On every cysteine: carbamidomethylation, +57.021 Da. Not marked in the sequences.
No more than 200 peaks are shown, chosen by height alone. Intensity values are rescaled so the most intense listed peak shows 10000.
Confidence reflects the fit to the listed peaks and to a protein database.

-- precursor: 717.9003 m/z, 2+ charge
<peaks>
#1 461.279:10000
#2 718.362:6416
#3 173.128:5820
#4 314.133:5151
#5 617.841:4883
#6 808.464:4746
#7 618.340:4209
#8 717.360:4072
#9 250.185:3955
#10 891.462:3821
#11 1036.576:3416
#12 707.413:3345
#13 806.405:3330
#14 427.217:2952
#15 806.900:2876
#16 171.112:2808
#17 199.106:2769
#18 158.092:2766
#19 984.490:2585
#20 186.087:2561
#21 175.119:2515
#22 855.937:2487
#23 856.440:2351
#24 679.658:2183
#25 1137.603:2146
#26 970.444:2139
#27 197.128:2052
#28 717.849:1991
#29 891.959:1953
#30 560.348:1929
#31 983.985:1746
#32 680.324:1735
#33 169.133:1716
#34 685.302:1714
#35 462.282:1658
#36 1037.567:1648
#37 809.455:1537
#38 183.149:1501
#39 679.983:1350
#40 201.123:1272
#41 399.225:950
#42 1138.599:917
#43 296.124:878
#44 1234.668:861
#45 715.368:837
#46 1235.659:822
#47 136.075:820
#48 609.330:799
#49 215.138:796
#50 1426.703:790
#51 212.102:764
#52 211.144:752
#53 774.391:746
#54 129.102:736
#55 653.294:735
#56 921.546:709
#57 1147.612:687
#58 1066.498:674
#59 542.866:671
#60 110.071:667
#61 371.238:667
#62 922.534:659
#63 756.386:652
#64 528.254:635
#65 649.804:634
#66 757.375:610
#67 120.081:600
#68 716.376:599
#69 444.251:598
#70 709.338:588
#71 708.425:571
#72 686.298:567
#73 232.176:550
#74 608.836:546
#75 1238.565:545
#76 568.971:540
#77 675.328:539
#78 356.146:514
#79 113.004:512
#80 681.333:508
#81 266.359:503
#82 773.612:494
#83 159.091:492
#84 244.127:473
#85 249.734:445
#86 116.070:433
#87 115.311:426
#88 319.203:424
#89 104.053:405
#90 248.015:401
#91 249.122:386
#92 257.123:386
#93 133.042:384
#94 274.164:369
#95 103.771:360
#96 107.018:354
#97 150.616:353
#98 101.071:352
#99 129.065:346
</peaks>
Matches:
- SLPTDLTFVPNPK(+6), probability 99%
Modified residues: a heavy SILAC label on K13 | Elemental formula: C60[13C]6H105N15O20 | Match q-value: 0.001 | Taxon: Mus musculus | Measured neutral mass: 1433.786 Da | Order not shown by the fragments: S1-L2, P3-T4, P10-N11, P12-K13
Explained peaks: immonium F 120.081, a2 173.128, b2 201.123, y2-H2O 232.176, y2 250.185, internal PTD-H2O 296.124, internal PTD 314.133, b4 399.225, internal LPTD 427.217, y4-NH3 444.251, y4 461.279, y4 13C 462.282, y5 560.348, y11-H2O(2+) 608.836, b6-H2O 609.330, y11(2+) 617.841, y11(2+) 13C 618.340, y6 707.413, y7 808.464, y8 921.546, y9 1036.576, y11 1234.668

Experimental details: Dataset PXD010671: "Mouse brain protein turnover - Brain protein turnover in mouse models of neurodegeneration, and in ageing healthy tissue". Biological source: Mus musculus. Sample conditions: medium: heavy lysine (13C6-lysine) diet. The proteins had been digested by trypsin. The instrument was Q Exactive, and the fragmentation method was HCD.